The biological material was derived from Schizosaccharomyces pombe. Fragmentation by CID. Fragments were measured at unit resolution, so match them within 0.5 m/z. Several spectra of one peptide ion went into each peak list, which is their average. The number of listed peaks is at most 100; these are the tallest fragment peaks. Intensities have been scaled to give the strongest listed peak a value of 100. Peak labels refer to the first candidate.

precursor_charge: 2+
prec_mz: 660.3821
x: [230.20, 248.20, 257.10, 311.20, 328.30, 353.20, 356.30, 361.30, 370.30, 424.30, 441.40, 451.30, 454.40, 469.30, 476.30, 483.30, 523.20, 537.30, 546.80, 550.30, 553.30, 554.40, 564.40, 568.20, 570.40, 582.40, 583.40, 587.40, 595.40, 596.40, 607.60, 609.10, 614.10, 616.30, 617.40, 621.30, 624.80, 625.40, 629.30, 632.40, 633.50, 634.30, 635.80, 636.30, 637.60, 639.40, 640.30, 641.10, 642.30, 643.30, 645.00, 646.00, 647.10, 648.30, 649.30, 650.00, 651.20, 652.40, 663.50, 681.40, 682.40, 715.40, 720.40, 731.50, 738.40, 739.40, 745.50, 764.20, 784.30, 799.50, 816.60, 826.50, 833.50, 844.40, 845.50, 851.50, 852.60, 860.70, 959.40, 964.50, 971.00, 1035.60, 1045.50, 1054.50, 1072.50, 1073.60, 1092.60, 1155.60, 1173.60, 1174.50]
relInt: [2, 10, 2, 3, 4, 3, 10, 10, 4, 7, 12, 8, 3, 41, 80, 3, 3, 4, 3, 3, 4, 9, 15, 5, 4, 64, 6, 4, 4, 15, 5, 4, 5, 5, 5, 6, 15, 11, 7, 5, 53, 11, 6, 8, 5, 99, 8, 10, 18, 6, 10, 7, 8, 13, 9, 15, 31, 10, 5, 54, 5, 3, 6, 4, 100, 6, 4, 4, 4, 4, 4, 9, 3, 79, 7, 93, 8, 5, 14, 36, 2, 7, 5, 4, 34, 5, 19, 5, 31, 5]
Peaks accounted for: 248.20 y2, 361.30 y3, 476.30 y4, 639.40 y5, 738.40 y6, 851.50 y7, 964.50 y8, 1035.60 y9, 1092.60 y10, 546.80 y10^2, 596.40 y11^2, 356.30 b5, 469.30 b6, 582.40 b7, 681.40 b8, 844.40 b9, 959.40 b10, 1072.50 b11, 1173.60 b12, 230.20 y2-H2O, 621.30 y5-H2O, 720.40 y6-H2O, 833.50 y7-H2O, 451.30 b6-H2O, 564.40 b7-H2O, 663.50 b8-H2O, 826.50 b9-H2O, 1054.50 b11-H2O, 1155.60 b12-H2O, 257.10 a4, 554.40 a7, 651.20 prec-H2O^2, 583.40 b7 isotope, 640.30 y5 isotope, 682.40 b8 isotope, 739.40 y6 isotope, 845.50 b9 isotope, 852.60 y7 isotope, 1073.60 b11 isotope, 1174.50 b12 isotope
Proposed peptides:
- GAVGALIVYDITK 99%
PTMs: none
From protein: GTP-binding protein ypt3 (ypt3, P17610)
Taxon: Schizosaccharomyces pombe